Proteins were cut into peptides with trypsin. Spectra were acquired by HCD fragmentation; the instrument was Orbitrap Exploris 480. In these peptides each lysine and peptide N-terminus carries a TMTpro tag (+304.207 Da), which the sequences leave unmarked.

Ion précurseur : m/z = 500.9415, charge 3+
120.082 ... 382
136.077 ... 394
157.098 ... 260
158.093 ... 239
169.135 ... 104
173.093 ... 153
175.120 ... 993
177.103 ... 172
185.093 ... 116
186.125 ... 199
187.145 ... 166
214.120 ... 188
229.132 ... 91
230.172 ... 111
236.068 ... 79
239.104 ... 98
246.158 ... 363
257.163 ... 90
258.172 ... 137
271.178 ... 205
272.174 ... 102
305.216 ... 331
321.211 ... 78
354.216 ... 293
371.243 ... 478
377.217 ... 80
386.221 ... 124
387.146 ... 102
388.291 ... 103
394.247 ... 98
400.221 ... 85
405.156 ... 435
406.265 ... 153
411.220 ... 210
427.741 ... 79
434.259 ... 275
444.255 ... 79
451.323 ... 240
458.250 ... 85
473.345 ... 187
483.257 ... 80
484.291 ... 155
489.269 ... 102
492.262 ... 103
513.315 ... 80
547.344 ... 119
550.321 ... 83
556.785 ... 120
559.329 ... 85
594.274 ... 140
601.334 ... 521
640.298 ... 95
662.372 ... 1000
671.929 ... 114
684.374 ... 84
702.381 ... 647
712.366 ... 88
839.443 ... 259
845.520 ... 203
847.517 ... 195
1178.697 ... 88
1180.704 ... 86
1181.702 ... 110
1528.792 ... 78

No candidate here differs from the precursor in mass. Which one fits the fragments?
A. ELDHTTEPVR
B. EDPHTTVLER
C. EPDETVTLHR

A fits best. Match counts for b and y ions: 10 for A, 2 for B and 2 for C.

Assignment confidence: confident, 99%
Assigned peaks: [(158.093, "y1-NH3"), (175.120, "y1"), (186.125, "y3²⁺"), (257.163, "y2-NH3"), (305.216, "cleaved tag"), (354.216, "y3-NH3"), (371.243, "y3"), (400.221, "b4²⁺"), (406.265, "a1"), (411.220, "y7-H2O²⁺"), (434.259, "b1"), (483.257, "y4-NH3"), (492.262, "b6-H2O²⁺"), (547.344, "b2"), (556.785, "b7-H2O²⁺"), (601.334, "y5"), (662.372, "b3"), (684.374, "y6-H2O"), (702.381, "y6"), (839.443, "y7")]